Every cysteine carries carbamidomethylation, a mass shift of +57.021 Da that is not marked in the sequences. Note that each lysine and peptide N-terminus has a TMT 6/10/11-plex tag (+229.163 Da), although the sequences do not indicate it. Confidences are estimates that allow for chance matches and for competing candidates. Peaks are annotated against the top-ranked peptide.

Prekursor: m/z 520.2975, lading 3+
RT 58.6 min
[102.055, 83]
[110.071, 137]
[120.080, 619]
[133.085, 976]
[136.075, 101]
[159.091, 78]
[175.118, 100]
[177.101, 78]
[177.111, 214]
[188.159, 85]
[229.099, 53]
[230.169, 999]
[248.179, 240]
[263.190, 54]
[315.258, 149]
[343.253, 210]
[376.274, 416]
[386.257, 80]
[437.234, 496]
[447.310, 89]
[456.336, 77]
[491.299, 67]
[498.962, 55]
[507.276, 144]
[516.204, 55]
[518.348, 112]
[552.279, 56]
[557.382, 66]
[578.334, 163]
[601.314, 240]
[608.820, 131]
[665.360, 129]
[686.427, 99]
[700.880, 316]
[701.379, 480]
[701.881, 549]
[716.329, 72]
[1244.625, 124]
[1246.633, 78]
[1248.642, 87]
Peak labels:
| m/z | ion |
|---|---|
| 102.055 | imm(E) |
| 120.080 | imm(F) |
| 230.169 | tag ion |
| 315.258 | a1 |
| 343.253 | b1 |
| 376.274 | y1 |
| 437.234 | y6^2 |
| 447.310 | y2 |
| 456.336 | b2 |
| 518.348 | y3 |
| 552.279 | y8^2 |
| 557.382 | b3 |
| 608.820 | y9^2 |
| 686.427 | b4 |
Candidate: IITEGFEAAK + a sodium ion in place of a proton (+21.982 Da) (site open) (confidence 90%)
From protein: T-complex protein 1 subunit zeta (Cct6a, P80317)
Protein positions: 118-127
Organism: Mus musculus
Measured neutral mass: 1557.871 Da

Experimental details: Origin (species): Mus musculus. Experimental condition: material: CD4+ T cell blasts; extract: streptavidin affinity purification; mixed: p110δ-AviTag vs control pull-down, unstimulated vs TCR-stimulated. Proteins were subjected to digestion with trypsin. Instrument: Q Exactive Plus (fragmentation by HCD).